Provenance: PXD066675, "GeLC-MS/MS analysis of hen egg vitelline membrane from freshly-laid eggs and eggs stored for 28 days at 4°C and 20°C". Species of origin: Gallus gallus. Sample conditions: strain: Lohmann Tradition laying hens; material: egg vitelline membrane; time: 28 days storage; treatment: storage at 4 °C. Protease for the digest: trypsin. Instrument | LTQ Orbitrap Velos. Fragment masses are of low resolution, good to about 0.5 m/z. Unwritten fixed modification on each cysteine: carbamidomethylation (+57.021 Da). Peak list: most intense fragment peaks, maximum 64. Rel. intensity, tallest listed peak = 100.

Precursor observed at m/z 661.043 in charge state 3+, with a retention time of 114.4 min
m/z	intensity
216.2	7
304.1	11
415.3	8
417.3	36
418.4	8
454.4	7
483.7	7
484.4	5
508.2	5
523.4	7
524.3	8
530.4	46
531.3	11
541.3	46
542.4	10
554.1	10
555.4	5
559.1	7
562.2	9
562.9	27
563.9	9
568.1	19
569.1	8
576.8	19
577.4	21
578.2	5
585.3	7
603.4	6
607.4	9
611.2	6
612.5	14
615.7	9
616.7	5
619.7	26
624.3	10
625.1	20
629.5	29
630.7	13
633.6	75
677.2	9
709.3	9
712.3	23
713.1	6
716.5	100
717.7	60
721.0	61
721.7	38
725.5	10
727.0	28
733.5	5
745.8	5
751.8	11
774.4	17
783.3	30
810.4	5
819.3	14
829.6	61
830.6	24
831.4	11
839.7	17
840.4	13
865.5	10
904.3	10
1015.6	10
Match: SKEPVPLNTWISVLLER, probability 99%
Mods: none | Molecular formula: C91H149N23O26 | Monoisotopic mass: 1980.1044 Da | Matched intensity: 65% | Bond coverage: 12 of 16 | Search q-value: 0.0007 | Protein: Agrin (AGRN, P31696) | Residues: 1729-1745 | Precursor neutral mass: 1980.107 Da | Residues the ladder does not order: S1-K2, P4-V5, P6-N8
Peak annotations: 216.2 b2, 304.1 y2, 415.3 y7^2, 417.3 y3, 418.4 y3 M+1, 483.7 b9^2, 523.4 b5-H2O, 524.3 b5-NH3, 530.4 y4, 531.3 y4 M+1, 541.3 b5, 542.4 b5 M+1, 559.1 y9^2, 576.8 b10^2, 612.5 y5-NH3, 629.5 y5, 633.6 b11^2, 677.2 b12^2, 716.5 y6, 717.7 y6 M+1, 721.0 y12^2, 733.5 b7-H2O, 783.3 b14^2, 819.3 y14^2, 829.6 y7, 830.6 y7 M+1, 839.7 b15^2, 865.5 b8, 904.3 b16^2, 1015.6 y8